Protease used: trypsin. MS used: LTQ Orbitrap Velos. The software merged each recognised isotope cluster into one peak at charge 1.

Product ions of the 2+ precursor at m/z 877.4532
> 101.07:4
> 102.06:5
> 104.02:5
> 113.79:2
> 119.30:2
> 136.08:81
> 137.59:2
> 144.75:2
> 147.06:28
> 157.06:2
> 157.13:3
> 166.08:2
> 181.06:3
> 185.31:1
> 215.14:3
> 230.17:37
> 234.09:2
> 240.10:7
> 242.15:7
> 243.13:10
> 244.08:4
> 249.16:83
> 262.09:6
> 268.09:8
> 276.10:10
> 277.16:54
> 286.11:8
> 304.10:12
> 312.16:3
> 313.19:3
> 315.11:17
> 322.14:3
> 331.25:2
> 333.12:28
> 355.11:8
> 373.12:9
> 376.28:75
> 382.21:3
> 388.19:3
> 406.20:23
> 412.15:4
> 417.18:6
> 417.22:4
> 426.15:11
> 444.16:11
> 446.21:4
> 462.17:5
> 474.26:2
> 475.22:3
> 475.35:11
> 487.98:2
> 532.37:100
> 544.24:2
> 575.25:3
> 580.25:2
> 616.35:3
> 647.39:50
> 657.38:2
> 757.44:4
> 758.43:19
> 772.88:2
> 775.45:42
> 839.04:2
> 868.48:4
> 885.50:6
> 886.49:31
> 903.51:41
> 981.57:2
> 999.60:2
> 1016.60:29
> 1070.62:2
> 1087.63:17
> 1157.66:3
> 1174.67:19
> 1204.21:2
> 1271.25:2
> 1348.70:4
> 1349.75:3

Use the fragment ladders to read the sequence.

The uncharged mass of the precursor at m/z 877.4532 (2+) is 1752.892 Da.

y ladder, starting at 19.018 for water plus a proton, read from the C-terminus:
y1 376.28: +357.26 = K(+229.16)
y2 475.35: +99.07 = V
y3 532.37: +57.02 = G
y4 647.39: +115.02 = D
y5 775.45: +128.06 = Q
y6 903.51: +128.06 = Q
y7 1016.60: +113.09 = L/I
y8 1087.63: +71.03 = A
y9 1174.67: +87.04 = S
How far from the last y ion to MH+? 579.23 = a gap, left open

Take a proton (1.007) as the start and read the b series from the N-terminus:
b2 277.16: +276.15 = a gap that could be L/I + Y
b3 406.20: +129.04 = E
b4 580.25: +174.05 = C(+71.04)

Sequence with mass gaps: [276.15 Da]EC(pam)SALQQDGVK(tmt). Any L could be I.

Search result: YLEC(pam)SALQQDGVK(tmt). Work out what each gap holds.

276.15: YL, 276.147 by calculation
Whole peptide: calculated 1752.892 Da, measured 1752.892.

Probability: 0.99
Peak assignments:
101.07  immonium Q
102.06  immonium E
136.08  immonium Y
215.14  internal LE-CO
230.17  intact tag
234.09  internal C(pam)S-CO
242.15  internal LQ
243.13  internal LE
244.08  internal C(pam)S-H2O
249.16  a2
262.09  internal C(pam)S
276.10  internal EC(pam)-CO
277.16  b2
304.10  internal EC(pam)
313.19  internal ALQ
315.11  internal C(pam)SA-H2O
333.12  internal C(pam)SA
376.28  y1
388.19  b3-H2O
406.20  b3
417.18  internal LEC(pam)
446.21  internal C(pam)SAL
462.17  internal EC(pam)SA
475.35  y2
532.37  y3
580.25  b4
647.39  y4
757.44  y5-H2O
758.43  y5-NH3
775.45  y5
885.50  y6-H2O
886.49  y6-NH3
903.51  y6
1016.60  y7
1087.63  y8
1174.67  y9